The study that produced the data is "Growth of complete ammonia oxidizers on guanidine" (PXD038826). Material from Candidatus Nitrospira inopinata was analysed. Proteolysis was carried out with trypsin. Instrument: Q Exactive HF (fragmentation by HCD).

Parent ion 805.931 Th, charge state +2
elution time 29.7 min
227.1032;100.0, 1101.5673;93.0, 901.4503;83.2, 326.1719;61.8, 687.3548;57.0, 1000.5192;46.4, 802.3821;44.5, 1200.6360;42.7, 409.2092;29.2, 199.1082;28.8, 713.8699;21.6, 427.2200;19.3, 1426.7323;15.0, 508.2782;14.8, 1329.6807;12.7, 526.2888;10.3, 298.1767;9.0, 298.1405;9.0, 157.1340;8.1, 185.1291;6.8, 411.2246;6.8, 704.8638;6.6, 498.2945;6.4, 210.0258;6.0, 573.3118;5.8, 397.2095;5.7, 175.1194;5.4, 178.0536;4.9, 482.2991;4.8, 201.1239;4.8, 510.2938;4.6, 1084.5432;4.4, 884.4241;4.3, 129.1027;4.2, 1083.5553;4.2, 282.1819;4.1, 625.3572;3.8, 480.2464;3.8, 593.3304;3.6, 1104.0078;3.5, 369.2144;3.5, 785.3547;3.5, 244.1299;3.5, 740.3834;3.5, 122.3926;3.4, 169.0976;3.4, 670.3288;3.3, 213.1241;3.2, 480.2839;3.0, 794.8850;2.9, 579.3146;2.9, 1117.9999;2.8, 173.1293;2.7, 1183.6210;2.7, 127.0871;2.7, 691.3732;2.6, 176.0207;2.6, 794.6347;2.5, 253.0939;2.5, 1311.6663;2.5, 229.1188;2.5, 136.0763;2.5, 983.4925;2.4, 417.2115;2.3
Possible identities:
1) IAPEVTVVDNRQGGGV, 99%
Mods: none
Elemental formula: C68H115N21O24
Matched intensity: 85%
Backbone bonds with an ion: 10 of 15
Protein: DUF2589 domain-containing protein (NITINOP_2017, A0A0S4KUK3)
Residues: 158-173
Taxon: Candidatus Nitrospira
Measured neutral mass: 1609.847 Da
Residues whose order the peaks leave open: I1-A2, Q12-V16
Peak annotations:
* 157.1340 = a2
* 169.0976 = int(AP)
* 173.1293 = int(VT-CO)
* 185.1291 = b2
* 199.1082 = int(PE-CO)
* 201.1239 = int(VT)
* 227.1032 = int(PE)
* 229.1188 = int(EV)
* 282.1819 = b3
* 298.1405 = int(APE)
* 326.1719 = int(PEV)
* 397.2095 = int(APEV)
* 411.2246 = b4
* 417.2115 = y5
* 427.2200 = int(PEVT)
* 482.2991 = a5
* 510.2938 = b5
* 526.2888 = int(PEVTV)
* 573.3118 = y6
* 593.3304 = b6-H2O
* 625.3572 = int(PEVTVV)
* 670.3288 = y7-NH3
* 687.3548 = y7
* 704.8638 = y14-H2O²⁺
* 713.8699 = y14²⁺
* 740.3834 = y15-H2O²⁺
* 785.3547 = y8-NH3
* 802.3821 = y8
* 884.4241 = y9-NH3
* 901.4503 = y9
* 983.4925 = y10-NH3
* 1000.5192 = y10
* 1083.5553 = y11-H2O
* 1084.5432 = y11-NH3
* 1101.5673 = y11
* 1200.6360 = y12
* 1311.6663 = y13-H2O
* 1329.6807 = y13
* 1426.7323 = y14